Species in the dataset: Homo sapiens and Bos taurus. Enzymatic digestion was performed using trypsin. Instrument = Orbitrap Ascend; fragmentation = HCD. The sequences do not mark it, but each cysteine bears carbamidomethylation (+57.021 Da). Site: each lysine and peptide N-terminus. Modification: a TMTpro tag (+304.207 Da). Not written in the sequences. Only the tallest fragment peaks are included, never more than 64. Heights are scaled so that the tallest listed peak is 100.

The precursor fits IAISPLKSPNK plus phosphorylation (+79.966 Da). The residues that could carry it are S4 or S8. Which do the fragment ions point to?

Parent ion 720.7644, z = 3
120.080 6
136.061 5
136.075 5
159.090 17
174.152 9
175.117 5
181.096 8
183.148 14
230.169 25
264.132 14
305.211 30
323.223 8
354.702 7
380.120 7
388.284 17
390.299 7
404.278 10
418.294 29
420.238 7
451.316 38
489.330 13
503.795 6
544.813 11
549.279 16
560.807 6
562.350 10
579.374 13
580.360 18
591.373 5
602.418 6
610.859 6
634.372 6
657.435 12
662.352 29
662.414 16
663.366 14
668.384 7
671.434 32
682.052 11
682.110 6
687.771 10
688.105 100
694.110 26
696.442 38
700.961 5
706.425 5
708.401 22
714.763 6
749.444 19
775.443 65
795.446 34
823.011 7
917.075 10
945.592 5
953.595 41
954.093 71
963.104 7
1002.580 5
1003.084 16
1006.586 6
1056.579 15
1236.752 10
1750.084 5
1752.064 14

On the basis of y5++ at 591.373, y7++ at 696.442 and y4 at 749.444, the site that fits is S4, not S8. The modification sits at S4, so the peptide is IAIS(+79.97)PLKSPNK.

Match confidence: near certain
Fragment annotation: 451.32 -> y1; 662.41 -> y3; 749.44 -> y4; 591.37 -> y5++; 696.44 -> y7++; 418.29 -> b1; 489.33 -> b2; 602.42 -> b3; 706.43 -> b7++; 823.01 -> y10-H3PO4++; 671.43 -> b4-H3PO4; 657.44 -> b7-H3PO4++; 700.96 -> b8-H3PO4++; 390.30 -> a1; 688.11 -> p-H3PO4+++; 714.76 -> p-H2O+++; 305.21 -> whole tag